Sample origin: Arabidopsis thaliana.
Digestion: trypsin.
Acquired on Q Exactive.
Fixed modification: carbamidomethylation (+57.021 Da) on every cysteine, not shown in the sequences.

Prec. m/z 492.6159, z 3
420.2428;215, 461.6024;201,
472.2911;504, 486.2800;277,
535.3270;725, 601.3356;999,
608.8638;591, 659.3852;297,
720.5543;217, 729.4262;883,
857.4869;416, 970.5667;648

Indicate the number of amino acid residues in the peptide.
It has 13 residues.

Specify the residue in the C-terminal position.
Arginine, R.

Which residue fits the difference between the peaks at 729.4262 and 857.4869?
The residue mass of glutamine (Q) is 128.0586, which matches the gap of 128.0607.

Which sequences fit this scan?
GTTFVLQKETVPR
Conf.: very high, 99%
Could also be: none found

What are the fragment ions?
| m/z | ion |
|---|---|
| 472.2911 | y4 |
| 601.3356 | y5 |
| 729.4262 | y6 |
| 857.4869 | y7 |
| 970.5667 | y8 |
| 535.3270 | y9++ |
| 608.8638 | y10++ |
| 659.3852 | y11++ |
| 420.2428 | y7-H2O++ |